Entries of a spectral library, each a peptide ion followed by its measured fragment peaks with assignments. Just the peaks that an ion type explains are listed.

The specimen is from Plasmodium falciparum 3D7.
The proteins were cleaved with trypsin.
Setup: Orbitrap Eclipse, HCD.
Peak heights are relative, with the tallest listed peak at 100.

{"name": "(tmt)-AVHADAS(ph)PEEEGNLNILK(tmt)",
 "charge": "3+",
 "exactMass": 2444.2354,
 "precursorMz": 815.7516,
 "masses": [230.1700, 376.2755, 489.3595, 432.2319, 723.3979, 400.2756, 537.3342, 110.0714, 362.2029, 716.4860, 863.4561, 602.4435, 301.2072, 269.1709, 545.2798, 608.3714, 480.7585, 610.3025, 609.8008, 273.2122, 829.5693, 674.3224, 227.1025, 372.2806, 794.4343, 228.1341, 356.1451, 509.3393, 1000.6335, 241.0816, 702.8334, 199.1077, 200.1393, 397.7214, 259.0923, 1089.5510],
 "heights": [100.0, 75.3, 66.3, 39.3, 32.6, 31.3, 28.2, 27.8, 24.8, 24.5, 24.0, 20.0, 18.8, 15.4, 13.4, 11.8, 11.7, 9.9, 9.7, 8.3, 8.1, 7.2, 7.0, 7.0, 7.0, 6.8, 6.8, 6.8, 6.1, 5.3, 5.0, 4.9, 4.4, 4.0, 3.9, 3.6],
 "label": ["tag ion", "y1", "y2", "b7-H3PO4(2+)", "b5", "b2", "b3", "immonium H", "b5(2+)", "y4", "b7-H3PO4", "y3", "b1", "b3(2+)", "b9-H3PO4(2+)", "b4", "b8-H3PO4(2+)", "b10-H3PO4(2+) 13C", "b10-H3PO4(2+)", "a1", "y5", "b11-H3PO4(2+)", "int PE", "a2", "b6", "int NL", "int PEE", "a3", "y7", "int EE-H2O", "b12-H3PO4(2+)", "int PE-CO", "int NL-CO", "b6(2+)", "int EE", "b9-H3PO4"]}
Confidence: 0.99

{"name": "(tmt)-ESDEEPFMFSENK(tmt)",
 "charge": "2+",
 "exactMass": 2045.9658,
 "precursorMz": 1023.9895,
 "masses": [230.1700, 561.2719, 819.3569, 690.3145, 359.2129, 791.3621, 376.2758, 331.2179, 490.3188, 662.3195, 1063.4779, 706.3936, 1228.6226, 245.1284, 853.4615, 916.4093, 1035.4829, 446.2448, 217.1335, 619.3615, 984.5020, 1194.5175, 376.1689, 120.0807, 418.2502, 543.2614, 473.2923, 801.3463, 1166.5227, 1131.5699, 1341.5858, 332.1088, 1045.4663, 279.1162, 251.1212, 1486.7076, 259.0923, 203.0661, 601.3514, 1313.5942, 672.3041],
 "heights": [100.0, 57.9, 33.0, 28.0, 22.7, 19.2, 18.9, 17.3, 16.2, 15.2, 14.8, 13.0, 11.2, 10.8, 10.0, 10.0, 9.7, 8.7, 8.0, 6.8, 6.6, 5.9, 5.7, 5.6, 4.2, 3.7, 3.3, 2.7, 2.5, 2.5, 2.3, 2.3, 2.0, 2.0, 1.9, 1.8, 1.8, 1.7, 1.4, 1.4, 1.3],
 "label": ["tag ion", "b3", "b5", "b4", "b1", "a5", "y1", "a1", "y2", "a4", "b7", "y4", "y8", "int PF", "y5", "b6", "a7", "b2", "int PF-CO", "y3", "y6", "b8", "int PFM", "immonium F", "a2", "b3-H2O", "y2-NH3", "b5-H2O", "a8", "y7", "b9", "int SDE", "b7-H2O", "int FM", "int FM-CO", "y10", "int EE", "int SD", "y3-H2O", "a9", "b4-H2O"]}
Confidence: 0.99